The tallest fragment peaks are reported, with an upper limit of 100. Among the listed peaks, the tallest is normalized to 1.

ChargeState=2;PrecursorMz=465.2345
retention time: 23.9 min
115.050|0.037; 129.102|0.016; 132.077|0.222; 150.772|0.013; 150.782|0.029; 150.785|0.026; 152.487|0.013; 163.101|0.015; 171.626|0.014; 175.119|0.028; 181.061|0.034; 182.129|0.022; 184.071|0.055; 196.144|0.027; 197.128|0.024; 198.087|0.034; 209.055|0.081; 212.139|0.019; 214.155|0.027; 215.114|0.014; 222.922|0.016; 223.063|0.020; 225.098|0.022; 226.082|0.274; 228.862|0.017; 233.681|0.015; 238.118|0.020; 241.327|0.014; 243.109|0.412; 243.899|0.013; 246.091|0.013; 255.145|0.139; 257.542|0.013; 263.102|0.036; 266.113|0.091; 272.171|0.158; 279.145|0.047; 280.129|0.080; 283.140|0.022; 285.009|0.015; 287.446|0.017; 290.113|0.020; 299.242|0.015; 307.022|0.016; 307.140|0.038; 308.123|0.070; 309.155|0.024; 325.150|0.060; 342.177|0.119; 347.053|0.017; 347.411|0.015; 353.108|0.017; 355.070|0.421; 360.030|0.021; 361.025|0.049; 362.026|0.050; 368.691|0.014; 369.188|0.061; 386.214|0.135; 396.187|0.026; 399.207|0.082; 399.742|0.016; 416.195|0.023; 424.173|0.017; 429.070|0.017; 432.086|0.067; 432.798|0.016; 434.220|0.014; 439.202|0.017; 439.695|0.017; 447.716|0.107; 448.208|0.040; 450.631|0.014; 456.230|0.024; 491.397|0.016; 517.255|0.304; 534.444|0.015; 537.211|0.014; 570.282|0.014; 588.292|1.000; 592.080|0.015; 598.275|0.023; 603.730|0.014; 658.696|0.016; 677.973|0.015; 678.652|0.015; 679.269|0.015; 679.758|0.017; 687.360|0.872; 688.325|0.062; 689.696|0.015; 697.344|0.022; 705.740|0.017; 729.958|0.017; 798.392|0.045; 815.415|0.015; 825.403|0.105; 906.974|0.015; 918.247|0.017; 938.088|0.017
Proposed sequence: NQVAMNPR (confidence 99%)
Modified residues: none | Monoisotopic mass: 928.4549 Da | Matched intensity: 57% | Order taken from the database: none
Fragment annotation: {"175.119": "y1", "215.114": "a2", "225.098": "b2-H2O", "226.082": "b2-NH3", "243.109": "b2", "246.091": "int MN", "255.145": "y2-NH3", "272.171": "y2", "325.150": "b3-NH3", "342.177": "b3", "369.188": "y3-NH3", "386.214": "y3", "396.187": "b4-NH3", "416.195": "int VAMN", "456.230": "p-H2O^2", "517.255": "y4", "588.292": "y5", "687.360": "y6", "798.392": "y7-NH3", "815.415": "y7"}

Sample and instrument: The sample was taken from Chlamydomonas reinhardtii. Soluble secretome of mating Chlamydomonas reinhardtii gametes (plus and minus mixed) was analysed to find proteases and cleaved extracellular matrix proteins such as pherophorins. Proteins were fractionated by SDS-PAGE gel slices and identified by LC-MS/MS. Runs are replicate secretome preparations without a comparison between conditions. Recorded for this sample: material: soluble secretome of mating gametes; extract: SDS-PAGE gel slice, tryptic digest. Cleaved with trypsin. Instrument | Orbitrap Fusion.